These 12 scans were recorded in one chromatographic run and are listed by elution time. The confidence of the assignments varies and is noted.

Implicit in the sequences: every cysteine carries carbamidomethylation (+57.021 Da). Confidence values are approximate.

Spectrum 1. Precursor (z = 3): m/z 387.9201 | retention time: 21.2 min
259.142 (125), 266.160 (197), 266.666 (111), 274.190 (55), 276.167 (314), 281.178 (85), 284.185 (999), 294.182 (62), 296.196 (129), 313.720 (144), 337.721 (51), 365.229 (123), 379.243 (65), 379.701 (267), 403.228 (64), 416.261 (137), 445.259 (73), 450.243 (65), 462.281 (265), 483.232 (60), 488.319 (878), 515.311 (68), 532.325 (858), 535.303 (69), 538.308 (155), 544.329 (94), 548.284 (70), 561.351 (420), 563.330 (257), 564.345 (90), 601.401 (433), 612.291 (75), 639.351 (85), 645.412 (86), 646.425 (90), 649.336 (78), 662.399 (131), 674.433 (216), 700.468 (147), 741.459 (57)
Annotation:
  259.14 y2-NH3
  266.16 b2
  276.17 y2
  281.18 b5++
  296.20 internal-PVV
  337.72 b6++
  445.26 b4-NH3
  462.28 b4
  488.32 y4
  544.33 b5-NH3
  561.35 b5
  601.40 y5
  674.43 b6
  700.47 y6
Best match: KHPVVLVLTR (near certain)
Backbone bonds with an ion: 5 of 9

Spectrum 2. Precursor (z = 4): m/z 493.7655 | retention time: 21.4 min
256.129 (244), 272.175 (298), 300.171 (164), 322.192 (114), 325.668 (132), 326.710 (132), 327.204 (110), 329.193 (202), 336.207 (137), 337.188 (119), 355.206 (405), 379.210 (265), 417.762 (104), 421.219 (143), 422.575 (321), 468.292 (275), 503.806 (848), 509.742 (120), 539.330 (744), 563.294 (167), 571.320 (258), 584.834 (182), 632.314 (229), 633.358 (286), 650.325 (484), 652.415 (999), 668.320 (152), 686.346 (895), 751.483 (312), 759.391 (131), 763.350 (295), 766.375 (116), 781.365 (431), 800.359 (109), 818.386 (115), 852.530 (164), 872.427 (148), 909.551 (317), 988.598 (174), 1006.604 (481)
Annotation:
  256.13 internal-PGT
  326.71 y6++
  336.21 y10+++
  355.21 y3
  379.21 internal-HVAA
  417.76 y8-H2O++
  421.22 internal-PSHV
  468.29 y4
  503.81 y10++
  539.33 y5
  563.29 internal-PSHVAA
  652.42 y6
  751.48 y7
  818.39 b9-NH3
  852.53 y8
  909.55 y9
  988.60 y10-H2O
  1006.60 y10
Best match: ANPSHVAASMPGTVIALHAK (very likely)
Backbone bonds with an ion: 8 of 19
Protein match: Pyruvate carboxylase (pyc, Q1D5L2)

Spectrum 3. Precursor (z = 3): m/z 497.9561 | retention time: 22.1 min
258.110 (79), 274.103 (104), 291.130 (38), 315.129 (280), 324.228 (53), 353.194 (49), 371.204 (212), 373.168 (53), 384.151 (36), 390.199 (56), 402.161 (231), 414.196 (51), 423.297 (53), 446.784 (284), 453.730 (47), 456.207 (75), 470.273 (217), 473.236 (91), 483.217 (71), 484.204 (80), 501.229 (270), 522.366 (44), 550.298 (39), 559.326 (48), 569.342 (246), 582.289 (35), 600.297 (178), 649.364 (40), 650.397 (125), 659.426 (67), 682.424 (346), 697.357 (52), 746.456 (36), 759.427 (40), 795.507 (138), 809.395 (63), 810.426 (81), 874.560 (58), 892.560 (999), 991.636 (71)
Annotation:
  258.11 internal-EQ
  274.10 internal-SGE
  315.13 internal-GEQ
  324.23 internal-PLL
  353.19 y3-H2O
  371.20 y3
  373.17 b4
  402.16 internal-SGEQ
  414.20 internal-GEQV
  423.30 internal-VPLL
  446.78 y8++
  470.27 y4
  473.24 a5
  483.22 b5-H2O
  484.20 b5-NH3
  501.23 b5
  522.37 internal-PLLVV
  569.34 y5
  582.29 b6-H2O
  600.30 b6
  659.43 internal-PLLVVH
  682.42 y6
  697.36 b7
  795.51 y7
  810.43 b8
  874.56 y8-H2O
  892.56 y8
  991.64 y9
Best match: VSGEQVPLLVVHSK (near certain)
Backbone bonds with an ion: 8 of 13
Protein match: Iron-sulfur cluster-binding protein, Rieske family (MXAN_7381, Q1CVT5)

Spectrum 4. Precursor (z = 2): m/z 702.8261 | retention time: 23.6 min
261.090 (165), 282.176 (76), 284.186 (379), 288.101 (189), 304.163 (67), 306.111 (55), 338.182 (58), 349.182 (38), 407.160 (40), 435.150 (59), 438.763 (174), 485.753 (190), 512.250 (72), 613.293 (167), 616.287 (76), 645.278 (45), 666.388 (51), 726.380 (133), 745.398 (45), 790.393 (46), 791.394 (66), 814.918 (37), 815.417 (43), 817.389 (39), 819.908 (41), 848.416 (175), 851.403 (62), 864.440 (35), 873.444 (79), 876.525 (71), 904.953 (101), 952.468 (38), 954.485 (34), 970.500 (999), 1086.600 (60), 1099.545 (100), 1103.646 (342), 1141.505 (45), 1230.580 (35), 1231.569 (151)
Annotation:
  261.09 internal-ME
  288.10 b3-H2O
  306.11 b3
  349.18 y3
  407.16 a4
  435.15 b4
  485.75 y8++
  512.25 y4
  613.29 y5
  726.38 y6
  873.44 y7
  970.50 y8
  1099.55 y9
  1230.58 y10
Best match: SSMEPFLTYSSR (near certain)
Backbone bonds with an ion: 8 of 11

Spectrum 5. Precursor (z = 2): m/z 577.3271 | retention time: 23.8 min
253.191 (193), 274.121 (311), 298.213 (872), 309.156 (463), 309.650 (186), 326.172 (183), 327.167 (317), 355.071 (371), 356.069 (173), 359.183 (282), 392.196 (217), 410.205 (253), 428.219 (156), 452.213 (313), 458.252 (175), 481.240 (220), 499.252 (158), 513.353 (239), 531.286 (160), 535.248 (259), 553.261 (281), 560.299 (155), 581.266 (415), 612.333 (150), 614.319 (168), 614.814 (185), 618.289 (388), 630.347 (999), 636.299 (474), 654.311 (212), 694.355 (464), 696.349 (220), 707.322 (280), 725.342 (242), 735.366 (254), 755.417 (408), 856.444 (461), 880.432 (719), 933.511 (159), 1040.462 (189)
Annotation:
  298.21 b3
  326.17 internal-VPE
  327.17 internal-PGAT
  452.21 internal-PEPGA
  458.25 y5-H2O
  499.25 internal-PGATTA
  553.26 internal-PEPGAT
  612.33 y7-H2O
  630.35 y7
  856.44 y9
  933.51 b10-H2O
Best match: VVVPEPGATTAL (toss-up)

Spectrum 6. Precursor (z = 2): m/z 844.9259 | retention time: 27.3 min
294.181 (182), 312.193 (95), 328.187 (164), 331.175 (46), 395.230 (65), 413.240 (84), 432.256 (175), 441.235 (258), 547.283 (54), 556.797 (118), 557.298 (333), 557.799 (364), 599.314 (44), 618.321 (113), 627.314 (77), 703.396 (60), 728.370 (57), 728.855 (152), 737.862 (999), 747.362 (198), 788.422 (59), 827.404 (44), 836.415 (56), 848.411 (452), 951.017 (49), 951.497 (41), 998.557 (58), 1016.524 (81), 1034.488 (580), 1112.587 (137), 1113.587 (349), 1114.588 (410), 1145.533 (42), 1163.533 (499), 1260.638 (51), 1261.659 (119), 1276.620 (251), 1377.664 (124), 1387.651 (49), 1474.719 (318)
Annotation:
  294.18 b3-H2O
  312.19 b3
  395.23 b4-H2O
  413.24 b4
  432.26 y4
  441.24 internal-PTLE
  547.28 y5
  618.32 y6
  627.31 internal-PTLEW
  728.86 y13-H2O++
  737.86 y13++
  747.36 y7
  836.42 p-NH3++
  848.41 y8
  1034.49 y9
  1163.53 y10
  1276.62 y11
  1377.66 y12
  1474.72 y13
Best match: TLPTLEWTEADGTVR (near certain)
Backbone bonds with an ion: 10 of 14
Protein match: Maleylacetoacetate isomerase (maiA, A0A7Y4IE22)

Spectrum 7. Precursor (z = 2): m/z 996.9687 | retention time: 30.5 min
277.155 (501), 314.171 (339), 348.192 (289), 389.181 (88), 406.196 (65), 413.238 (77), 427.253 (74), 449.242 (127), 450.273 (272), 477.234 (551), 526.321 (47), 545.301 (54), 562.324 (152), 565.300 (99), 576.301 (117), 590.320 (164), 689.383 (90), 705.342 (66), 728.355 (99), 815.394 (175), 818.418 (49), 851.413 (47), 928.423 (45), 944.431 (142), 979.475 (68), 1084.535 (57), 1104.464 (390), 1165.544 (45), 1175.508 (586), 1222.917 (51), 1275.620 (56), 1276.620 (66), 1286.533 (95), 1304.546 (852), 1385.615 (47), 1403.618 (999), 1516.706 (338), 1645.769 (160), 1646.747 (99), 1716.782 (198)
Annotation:
  277.16 b2
  314.17 internal-LAE
  348.19 b3
  413.24 internal-AEIV
  427.25 internal-LAEI
  449.24 a4
  450.27 y4
  477.23 b4
  562.32 a5
  565.30 y5
  590.32 b5
  689.38 b6
  728.36 y6
  815.39 y7
  818.42 b7
  944.43 y8
  1104.46 y9
  1175.51 y10
  1286.53 y11-H2O
  1304.55 y11
  1385.62 y12-H2O
  1403.62 y12
  1516.71 y13
  1645.77 y14
  1716.78 y15
Best match: YLAEIVEACESYDGFVK (near certain)
Backbone bonds with an ion: 12 of 16
Protein match: Fused isobutyryl-CoA mutase (icmF, A0A7Y4MQV6)

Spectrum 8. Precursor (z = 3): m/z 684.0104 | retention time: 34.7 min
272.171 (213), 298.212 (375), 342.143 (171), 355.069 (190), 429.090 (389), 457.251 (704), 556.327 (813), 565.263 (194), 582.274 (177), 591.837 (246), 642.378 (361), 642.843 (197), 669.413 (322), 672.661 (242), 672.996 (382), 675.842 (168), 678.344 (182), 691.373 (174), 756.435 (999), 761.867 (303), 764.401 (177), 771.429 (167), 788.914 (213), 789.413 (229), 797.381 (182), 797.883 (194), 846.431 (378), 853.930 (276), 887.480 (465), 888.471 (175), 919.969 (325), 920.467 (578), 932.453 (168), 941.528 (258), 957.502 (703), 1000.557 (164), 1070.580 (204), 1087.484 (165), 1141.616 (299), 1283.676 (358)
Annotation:
  272.17 y2
  342.14 b3-NH3
  457.25 y4
  556.33 y5
  582.27 b11++
  669.41 y6
  678.34 p-NH3+++
  756.44 y7
  788.91 y15++
  789.41 y15++ 13C
  797.38 b15++
  797.88 b15++ 13C
  846.43 y16++
  887.48 y8
  919.97 y17++
  920.47 y17++ 13C
  1000.56 y9
  1283.68 y12
Best match: NPFDGVHPGELMSLVANPR (near certain)
Backbone bonds with an ion: 11 of 18
Protein match: Protein kinase (HNV28_18295, A0A7Y4MS87)

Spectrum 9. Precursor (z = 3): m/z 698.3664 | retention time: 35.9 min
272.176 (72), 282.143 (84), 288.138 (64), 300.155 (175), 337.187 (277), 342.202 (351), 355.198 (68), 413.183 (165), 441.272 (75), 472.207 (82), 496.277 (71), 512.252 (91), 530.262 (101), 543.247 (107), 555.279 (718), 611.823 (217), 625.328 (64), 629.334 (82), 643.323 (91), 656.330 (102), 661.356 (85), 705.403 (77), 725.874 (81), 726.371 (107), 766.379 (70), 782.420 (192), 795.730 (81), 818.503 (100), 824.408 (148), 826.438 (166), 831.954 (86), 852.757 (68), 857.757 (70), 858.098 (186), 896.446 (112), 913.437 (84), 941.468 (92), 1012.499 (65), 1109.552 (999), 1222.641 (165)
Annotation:
  282.14 b3-H2O
  288.14 internal-GMV
  300.16 b3
  342.20 internal-VLE
  413.18 b4-H2O
  441.27 internal-VLEV
  472.21 y3
  512.25 b5-H2O
  530.26 b5
  543.25 y4
  555.28 y10++
  611.82 y11++
  656.33 y5
  661.36 y12++
  725.87 y13++
  726.37 y13++ 13C
  782.42 y14++
  826.44 y7
  831.95 y15++
  941.47 y8
  1012.50 y9
  1109.55 y10
  1222.64 y11
Best match: EIGMVLEVLPADGLLAHCR (near certain)
Backbone bonds with an ion: 13 of 18
Protein match: Enoyl-CoA hydratase (BHS09_18735, A0A4Y6DNI2)

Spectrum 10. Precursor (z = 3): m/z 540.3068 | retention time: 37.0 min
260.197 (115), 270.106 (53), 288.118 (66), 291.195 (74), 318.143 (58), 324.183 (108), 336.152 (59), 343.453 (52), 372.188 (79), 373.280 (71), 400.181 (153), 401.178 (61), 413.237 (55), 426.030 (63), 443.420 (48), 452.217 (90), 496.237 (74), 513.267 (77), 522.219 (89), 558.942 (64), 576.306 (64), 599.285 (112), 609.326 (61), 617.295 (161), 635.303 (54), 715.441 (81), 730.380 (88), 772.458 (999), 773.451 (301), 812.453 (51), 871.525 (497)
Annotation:
  260.20 y2
  270.11 b3-H2O
  288.12 b3
  373.28 y3
  400.18 internal-GDNL
  522.22 b5
  617.30 b6-H2O
  635.30 b6
  715.44 y6
  730.38 b7-H2O
  772.46 y7
  871.53 y8
Best match: ADTFSLLVGDNLILK (near certain)
Backbone bonds with an ion: 8 of 14

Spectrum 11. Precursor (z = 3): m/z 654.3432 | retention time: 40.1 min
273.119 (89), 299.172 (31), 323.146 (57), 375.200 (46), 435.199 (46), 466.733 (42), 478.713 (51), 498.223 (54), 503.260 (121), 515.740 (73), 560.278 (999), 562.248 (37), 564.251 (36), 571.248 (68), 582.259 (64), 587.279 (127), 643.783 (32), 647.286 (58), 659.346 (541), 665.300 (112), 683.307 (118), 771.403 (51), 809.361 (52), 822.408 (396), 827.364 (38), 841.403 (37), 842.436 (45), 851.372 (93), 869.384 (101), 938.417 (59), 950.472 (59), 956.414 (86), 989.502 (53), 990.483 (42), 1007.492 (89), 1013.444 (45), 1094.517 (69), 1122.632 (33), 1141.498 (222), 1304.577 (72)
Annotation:
  299.17 b3
  375.20 y3
  587.28 y5
  771.40 y7
  842.44 y8
  989.50 y9
Best match: NALLEGFQVFAALPDEAR (very likely)
Backbone bonds with an ion: 6 of 17
Further peaks fit a co-eluting peptide: NAHSATTWSGQYVGGAEAR, charge 3, m/z 654.97; its peaks: b3 323.15, y5 503.26, y6 560.28, y7 659.35, b7 683.31, y8 822.41, y9 950.47, y10 1007.49, b10 1013.44, y11 1094.52, b11 1141.50

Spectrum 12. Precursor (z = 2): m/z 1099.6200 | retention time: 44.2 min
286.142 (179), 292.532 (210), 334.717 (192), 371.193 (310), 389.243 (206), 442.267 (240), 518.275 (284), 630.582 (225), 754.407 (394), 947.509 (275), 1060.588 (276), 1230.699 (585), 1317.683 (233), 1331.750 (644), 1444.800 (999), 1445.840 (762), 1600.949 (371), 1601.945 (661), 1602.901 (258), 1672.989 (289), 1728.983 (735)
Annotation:
  286.14 internal-GEV
  371.19 b4
  389.24 y3
  518.28 y4
  754.41 b9
  947.51 y8
  1060.59 y9
  1230.70 y11
  1331.75 y12
  1444.80 y13
  1728.98 y17
Best match: LAGEVGAGVLTGLLTQSLEELK (very likely)
Backbone bonds with an ion: 9 of 21
Protein match: Amino acid adenylation domain-containing protein (HNV28_34575, A0A7Y4MUP0)

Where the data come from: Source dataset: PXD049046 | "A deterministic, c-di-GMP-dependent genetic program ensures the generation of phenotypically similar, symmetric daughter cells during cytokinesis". Species: Myxococcus xanthus. The sample: material: cells; treatment: biotin 100 µM and cephalexin 35 µg/ml; time: 4 h; medium: 1% CTT liquid medium; extract: streptavidin enrichment of biotinylated proteins, on-bead tryptic digest. The sample was digested using trypsin. The peptide ions were fragmented by HCD; the mass spectrometer was Orbitrap Exploris 480.